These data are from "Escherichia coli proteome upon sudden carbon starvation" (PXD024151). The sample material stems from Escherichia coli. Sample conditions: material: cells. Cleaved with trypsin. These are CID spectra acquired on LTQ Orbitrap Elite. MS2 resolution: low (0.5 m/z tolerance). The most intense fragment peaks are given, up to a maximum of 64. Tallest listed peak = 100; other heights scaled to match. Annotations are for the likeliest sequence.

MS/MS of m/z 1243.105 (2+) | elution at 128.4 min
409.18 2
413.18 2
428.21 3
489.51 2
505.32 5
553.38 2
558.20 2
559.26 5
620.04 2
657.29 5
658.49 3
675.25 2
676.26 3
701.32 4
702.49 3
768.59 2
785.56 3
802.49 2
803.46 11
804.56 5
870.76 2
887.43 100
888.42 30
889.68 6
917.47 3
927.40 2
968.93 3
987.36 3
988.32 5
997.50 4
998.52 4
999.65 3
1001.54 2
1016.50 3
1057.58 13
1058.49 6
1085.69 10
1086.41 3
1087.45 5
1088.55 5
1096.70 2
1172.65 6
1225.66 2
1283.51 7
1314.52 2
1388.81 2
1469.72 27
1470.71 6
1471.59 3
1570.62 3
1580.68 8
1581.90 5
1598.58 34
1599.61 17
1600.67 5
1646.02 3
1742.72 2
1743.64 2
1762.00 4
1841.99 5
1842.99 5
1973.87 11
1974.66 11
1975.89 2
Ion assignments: y4 (428.21), y6 +TF (676.26), y10 (1057.58), y11 +D (1172.65), y14 +PEA (1469.72), y18 (1973.87), y18^2+ (987.36), y20^2+ +PV (1085.69), b4 (413.18), b9 (1016.50), y5-NH3 (558.20), y12-H2O (1225.66), a15 (1570.62), y8 or b8 (887.43), y15 or b15 (1598.58), y10 M+1 (1058.49), y14 M+1 (1470.71)
Assignment: DSIPVPDYEPEADGIPNTFVPGR (very high)
PTMs: none
Molecular formula: C111H165N27O38
Theoretical neutral mass: 2484.1809 Da
Intensity explained: 51%
Cleavages seen: 8 of 22
Species: Escherichia coli
Residues the ladder does not order: D1-I3, P6-E9, P10-A12, G14-N17, T18-F19, V20-R23